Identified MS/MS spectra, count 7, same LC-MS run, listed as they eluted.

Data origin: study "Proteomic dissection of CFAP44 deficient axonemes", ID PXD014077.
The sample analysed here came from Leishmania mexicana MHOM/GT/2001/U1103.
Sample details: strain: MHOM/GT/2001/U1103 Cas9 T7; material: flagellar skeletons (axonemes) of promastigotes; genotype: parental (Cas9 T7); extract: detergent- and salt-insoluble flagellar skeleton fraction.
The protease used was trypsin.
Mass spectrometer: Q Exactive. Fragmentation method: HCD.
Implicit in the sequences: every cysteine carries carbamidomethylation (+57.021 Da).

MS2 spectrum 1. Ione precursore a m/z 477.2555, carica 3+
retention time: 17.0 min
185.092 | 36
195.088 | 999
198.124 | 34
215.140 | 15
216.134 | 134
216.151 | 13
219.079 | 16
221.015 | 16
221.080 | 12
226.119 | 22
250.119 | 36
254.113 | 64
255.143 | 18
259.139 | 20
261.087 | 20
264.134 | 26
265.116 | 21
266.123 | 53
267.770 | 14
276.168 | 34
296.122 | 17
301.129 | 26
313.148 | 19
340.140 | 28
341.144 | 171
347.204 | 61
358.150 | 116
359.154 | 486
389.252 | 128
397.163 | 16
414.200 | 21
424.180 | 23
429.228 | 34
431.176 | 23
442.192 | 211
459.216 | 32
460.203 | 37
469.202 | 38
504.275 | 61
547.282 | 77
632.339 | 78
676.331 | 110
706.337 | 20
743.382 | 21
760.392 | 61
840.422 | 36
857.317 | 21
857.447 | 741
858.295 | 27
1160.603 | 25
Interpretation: TAPSSKPQQDLTR via the M+1 peak (prob. 99%)
Bonds covered: 6 of 12
Stretches of unproven order: T1-K6, T12-R13
Ions assigned:
259.14 → y2-17
276.17 → y2
389.25 → y3
429.23 → y7^2
469.20 → internal-PQQD
504.28 → y4
632.34 → y5
743.38 → y6-17
760.39 → y6
840.42 → y7-17
857.45 → y7

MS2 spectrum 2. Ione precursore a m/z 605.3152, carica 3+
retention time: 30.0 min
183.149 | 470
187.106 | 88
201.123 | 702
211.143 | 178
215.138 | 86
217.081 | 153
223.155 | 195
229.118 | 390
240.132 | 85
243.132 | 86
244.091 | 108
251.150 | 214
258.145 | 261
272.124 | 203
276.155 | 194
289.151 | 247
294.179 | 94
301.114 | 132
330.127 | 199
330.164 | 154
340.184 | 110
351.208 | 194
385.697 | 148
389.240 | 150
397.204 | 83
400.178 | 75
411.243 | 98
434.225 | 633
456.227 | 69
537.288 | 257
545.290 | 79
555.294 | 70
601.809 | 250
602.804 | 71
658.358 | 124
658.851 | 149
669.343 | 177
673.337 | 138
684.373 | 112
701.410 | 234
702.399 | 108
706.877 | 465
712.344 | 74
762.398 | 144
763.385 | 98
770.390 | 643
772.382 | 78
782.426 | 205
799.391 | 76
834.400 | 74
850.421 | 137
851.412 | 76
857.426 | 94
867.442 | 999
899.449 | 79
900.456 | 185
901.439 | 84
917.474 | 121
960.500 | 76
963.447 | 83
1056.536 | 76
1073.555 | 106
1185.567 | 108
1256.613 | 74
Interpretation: VGDQPIEGVTDTTAPRR via the M+2 peak (prob. 90%)
Bonds covered: 7 of 16
Stretches of unproven order: V1-D3, G8-V9, T10-D11, T12-R17
Ions assigned:
240.13 → internal-GVT-18
258.15 → internal-GVT
272.12 → b3
301.11 → internal-GDQ
340.18 → internal-PIE
351.21 → y6^2
400.18 → b4
411.24 → y3-17
537.29 → y10^2
601.81 → y11^2
658.36 → y12^2
684.37 → y6-17
701.41 → y6
706.88 → y13^2
762.40 → y14-17^2
799.39 → y7-17
900.46 → y8-17
917.47 → y8
1056.54 → y10-17
1073.56 → y10
1185.57 → y11-17

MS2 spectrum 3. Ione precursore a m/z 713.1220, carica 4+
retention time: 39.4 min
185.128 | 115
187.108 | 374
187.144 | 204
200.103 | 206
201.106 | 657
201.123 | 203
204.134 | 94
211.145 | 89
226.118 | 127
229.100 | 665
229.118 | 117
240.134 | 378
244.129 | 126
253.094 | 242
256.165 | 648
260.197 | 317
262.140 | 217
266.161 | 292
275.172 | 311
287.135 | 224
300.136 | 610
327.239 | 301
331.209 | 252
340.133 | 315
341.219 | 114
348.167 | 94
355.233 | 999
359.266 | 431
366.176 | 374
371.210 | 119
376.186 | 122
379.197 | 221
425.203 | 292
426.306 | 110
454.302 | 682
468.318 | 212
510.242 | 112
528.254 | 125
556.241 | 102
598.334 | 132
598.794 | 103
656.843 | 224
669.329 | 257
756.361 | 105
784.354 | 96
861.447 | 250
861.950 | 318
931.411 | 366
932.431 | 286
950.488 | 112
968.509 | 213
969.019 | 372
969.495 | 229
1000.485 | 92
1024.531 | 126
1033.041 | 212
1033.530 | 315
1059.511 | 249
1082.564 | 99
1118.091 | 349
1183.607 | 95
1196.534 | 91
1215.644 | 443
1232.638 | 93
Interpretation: VSAQPMAVETLPSHDREGEREVIIGK via the M+1 peak (prob. 90%)
Bonds covered: 8 of 25
Stretches of unproven order: V1-S2, A3-P5, T10-L11, P12-I24, G25-K26
Ions assigned:
187.11 → b2
204.13 → y2
240.13 → b3-18
861.45 → y15^2
861.95 → y15^2 M+1
968.51 → y17^2
969.02 → y17^2 M+1
1024.53 → y18-17^2
1033.04 → y18^2
1082.56 → y19^2
1118.09 → y20^2
1183.61 → y21^2

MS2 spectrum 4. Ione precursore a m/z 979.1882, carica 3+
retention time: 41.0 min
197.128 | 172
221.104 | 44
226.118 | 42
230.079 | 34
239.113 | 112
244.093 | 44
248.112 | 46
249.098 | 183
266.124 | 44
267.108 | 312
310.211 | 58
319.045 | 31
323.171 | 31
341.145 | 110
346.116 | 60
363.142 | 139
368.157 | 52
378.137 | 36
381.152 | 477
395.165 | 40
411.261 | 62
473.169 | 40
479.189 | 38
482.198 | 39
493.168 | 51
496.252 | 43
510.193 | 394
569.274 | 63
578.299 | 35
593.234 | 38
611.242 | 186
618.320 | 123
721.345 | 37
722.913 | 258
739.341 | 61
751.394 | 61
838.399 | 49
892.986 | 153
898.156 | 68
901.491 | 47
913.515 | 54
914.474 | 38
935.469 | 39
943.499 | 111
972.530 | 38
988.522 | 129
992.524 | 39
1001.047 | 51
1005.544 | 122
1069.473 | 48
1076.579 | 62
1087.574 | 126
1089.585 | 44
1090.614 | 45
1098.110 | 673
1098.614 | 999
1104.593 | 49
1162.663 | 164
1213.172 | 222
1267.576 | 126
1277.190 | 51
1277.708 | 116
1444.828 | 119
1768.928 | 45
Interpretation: DQHETKPVITPQDQVIVSGTTIGASRR via the M+2 peak (prob. 90%)
Bonds covered: 12 of 26
Stretches of unproven order: D1-Q2, P7-V8, P11-D13, Q14-I16, S18-T20, T21-R27
Ions assigned:
197.13 → internal-PV
226.12 → internal-PQ
239.11 → internal-HE-28
244.09 → b2
249.10 → internal-HE-18
266.12 → internal-QH
267.11 → internal-HE
310.21 → internal-PVI
341.15 → internal-PQD
363.14 → b3-18
368.16 → internal-HET
381.15 → b3
395.17 → internal-QHE
411.26 → internal-PVIT
482.20 → a4
493.17 → b4-17
496.25 → internal-HETK
510.19 → b4
593.23 → b5-18
611.24 → b5
722.91 → y14^2
739.34 → b6
892.99 → y17^2
901.49 → y9-17
935.47 → b8
943.50 → y18^2
972.53 → p-18^3
988.52 → y10-17
1005.54 → y10
1087.57 → b20^2
1089.59 → y21-17^2
1098.11 → y21^2
1098.61 → y21^2 M+1
1104.59 → y11
1277.19 → y24^2
1444.83 → y14

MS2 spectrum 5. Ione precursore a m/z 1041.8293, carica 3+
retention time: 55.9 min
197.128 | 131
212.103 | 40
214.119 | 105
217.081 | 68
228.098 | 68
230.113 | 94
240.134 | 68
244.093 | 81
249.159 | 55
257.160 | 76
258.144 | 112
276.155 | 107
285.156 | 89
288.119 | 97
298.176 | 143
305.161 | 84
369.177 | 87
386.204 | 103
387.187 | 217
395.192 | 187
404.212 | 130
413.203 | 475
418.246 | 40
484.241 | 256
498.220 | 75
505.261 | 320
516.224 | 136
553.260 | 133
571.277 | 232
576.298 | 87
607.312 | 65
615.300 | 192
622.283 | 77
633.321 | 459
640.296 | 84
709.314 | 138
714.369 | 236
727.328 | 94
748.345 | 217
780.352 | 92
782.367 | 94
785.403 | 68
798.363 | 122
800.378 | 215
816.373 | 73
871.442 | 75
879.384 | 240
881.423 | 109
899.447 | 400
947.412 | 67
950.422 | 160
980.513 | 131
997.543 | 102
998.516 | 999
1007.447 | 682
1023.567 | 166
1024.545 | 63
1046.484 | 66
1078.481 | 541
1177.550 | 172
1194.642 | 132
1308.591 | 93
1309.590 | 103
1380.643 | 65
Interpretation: VGGAPTSTEVVPVTDASSSAMVAGAMDGATQEK via the M+2 peak (prob. 99%)
Bonds covered: 18 of 32
Stretches of unproven order: V1-G3, P5-E9, P12-V13, T14-A20, E32-K33
Ions assigned:
197.13 → internal-VP
212.10 → internal-TQ-18
214.12 → b3
217.08 → internal-TD
230.11 → internal-TQ
244.09 → internal-DGA
257.16 → a4
258.14 → y2-18
276.16 → y2
285.16 → b4
288.12 → internal-TDA
298.18 → internal-PVT
386.20 → y3-18
387.19 → y3-17
404.21 → y3
413.20 → internal-PVTD
484.24 → internal-PVTDA
505.26 → y4
576.30 → y5
615.30 → internal-PTSTEV
633.32 → y6
748.35 → y7
782.37 → b9-18
800.38 → b9
879.38 → y8
899.45 → b10
950.42 → y9
980.51 → b11-18
998.52 → b11
1007.45 → y10
1078.48 → y11
1177.55 → y12
1194.64 → b13
1308.59 → y13
1309.59 → y13 M+1

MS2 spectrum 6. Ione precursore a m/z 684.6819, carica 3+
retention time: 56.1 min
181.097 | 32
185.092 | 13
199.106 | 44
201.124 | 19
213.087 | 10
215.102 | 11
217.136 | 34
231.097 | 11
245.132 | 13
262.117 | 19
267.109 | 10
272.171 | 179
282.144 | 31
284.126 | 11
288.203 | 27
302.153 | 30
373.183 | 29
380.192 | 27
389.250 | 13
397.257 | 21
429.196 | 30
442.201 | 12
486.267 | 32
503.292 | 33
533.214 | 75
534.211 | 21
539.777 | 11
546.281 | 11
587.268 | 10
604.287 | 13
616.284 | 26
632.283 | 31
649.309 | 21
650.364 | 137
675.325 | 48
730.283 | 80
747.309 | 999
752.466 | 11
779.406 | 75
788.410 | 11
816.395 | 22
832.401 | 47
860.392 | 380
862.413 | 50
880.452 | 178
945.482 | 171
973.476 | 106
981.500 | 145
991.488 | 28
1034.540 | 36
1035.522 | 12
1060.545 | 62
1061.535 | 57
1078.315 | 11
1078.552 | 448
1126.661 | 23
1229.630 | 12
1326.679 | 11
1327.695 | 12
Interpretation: RSECVDLIPTTEFNTIR via the M+1 peak (prob. 99%)
Bonds covered: 13 of 16
Stretches of unproven order: R1-E3, I16-R17
Ions assigned:
181.10 → internal-PT-18
199.11 → internal-PT
213.09 → internal-TE-18
215.10 → internal-VD
231.10 → internal-TE
262.12 → internal-FN
267.11 → b4^2
288.20 → y2
373.18 → b3
389.25 → y3
429.20 → internal-PTTE
486.27 → y4-17
503.29 → y4
533.21 → b4
539.78 → y9^2
604.29 → a5
632.28 → b5
650.36 → y5
730.28 → b6-17
747.31 → b6
779.41 → y6
832.40 → a7
860.39 → b7
880.45 → y7
945.48 → a8
973.48 → b8
981.50 → y8
1060.55 → y9-18
1061.54 → y9-17
1078.55 → y9

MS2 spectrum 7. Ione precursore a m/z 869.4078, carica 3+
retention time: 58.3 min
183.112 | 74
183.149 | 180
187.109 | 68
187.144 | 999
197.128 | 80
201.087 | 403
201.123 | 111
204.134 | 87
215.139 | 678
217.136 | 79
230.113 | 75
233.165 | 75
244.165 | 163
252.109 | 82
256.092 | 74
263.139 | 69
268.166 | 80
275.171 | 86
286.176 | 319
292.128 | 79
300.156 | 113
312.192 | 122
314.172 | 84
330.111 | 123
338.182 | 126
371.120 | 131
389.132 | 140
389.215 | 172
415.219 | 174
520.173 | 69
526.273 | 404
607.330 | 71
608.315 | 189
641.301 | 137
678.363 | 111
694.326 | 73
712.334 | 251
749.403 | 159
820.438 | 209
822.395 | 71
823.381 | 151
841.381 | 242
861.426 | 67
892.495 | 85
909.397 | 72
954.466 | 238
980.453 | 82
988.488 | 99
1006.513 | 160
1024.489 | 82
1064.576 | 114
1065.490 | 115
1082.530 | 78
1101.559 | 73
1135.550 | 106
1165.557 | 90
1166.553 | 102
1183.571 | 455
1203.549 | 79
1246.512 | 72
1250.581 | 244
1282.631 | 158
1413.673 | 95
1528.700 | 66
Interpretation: TLAEVSGFN[Deamidated]GTDMVTQLEADHNAGK (prob. 85%); something unlisted (prob. 15%)
Bonds covered: 16 of 24
Stretches of unproven order: T1-L2, V5-T11, G24-K25
Ions assigned:
183.11 → internal-VT-18
187.11 → y2-17
187.14 → a2
197.13 → b2-18
201.09 → internal-AE
201.12 → internal-VT
204.13 → y2
215.14 → b2
230.11 → internal-TQ
252.11 → internal-HN
268.17 → b3-18
275.17 → y3
286.18 → b3
292.13 → internal-SGF
300.16 → internal-AEV
314.17 → internal-LAE
389.13 → internal-N[Deamidated]GTD
389.22 → y4
415.22 → b4
526.27 → y5
641.30 → y6
694.33 → y7-18
712.33 → y7
841.38 → y8
954.47 → y9
1065.49 → y10-17
1082.53 → y10
1165.56 → y11-18
1166.55 → y11-17
1183.57 → y11
1282.63 → y12
1413.67 → y13
1528.70 → y14